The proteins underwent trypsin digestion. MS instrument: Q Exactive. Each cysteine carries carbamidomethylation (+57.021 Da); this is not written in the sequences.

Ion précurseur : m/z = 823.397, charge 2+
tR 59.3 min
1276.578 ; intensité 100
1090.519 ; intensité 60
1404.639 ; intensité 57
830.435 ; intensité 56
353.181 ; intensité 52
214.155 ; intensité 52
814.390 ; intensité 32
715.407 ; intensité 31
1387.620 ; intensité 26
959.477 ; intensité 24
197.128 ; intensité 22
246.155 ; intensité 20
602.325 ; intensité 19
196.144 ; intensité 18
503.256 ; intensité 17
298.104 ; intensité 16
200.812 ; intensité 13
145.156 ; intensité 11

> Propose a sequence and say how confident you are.
QIQGEMEDIVQEAR (very high)

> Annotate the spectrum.
214.155: a2, 246.155: y2, 353.181: b3-NH3, 503.256: y4, 602.325: y5, 715.407: y6, 814.390: parent-H2O++, 830.435: y7, 959.477: y8, 1090.519: y9, 1276.578: y11, 1387.620: y12-NH3, 1404.639: y12

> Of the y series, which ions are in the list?
y2, y4, y5, y6, y7, y8, y9, y11 and y12.

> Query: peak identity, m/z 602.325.
The ion at m/z 602.325 is y5, corresponding to the last 5 residues (VQEAR), charge 1+.

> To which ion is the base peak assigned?
m/z 1276.578 represents y11, namely the last 11 residues (GEMEDIVQEAR), charge 1+.

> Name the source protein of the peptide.
Myosin-2 (Myh2, G3UW82), residues 1743 to 1756 (other genes whose proteins hold it: 2).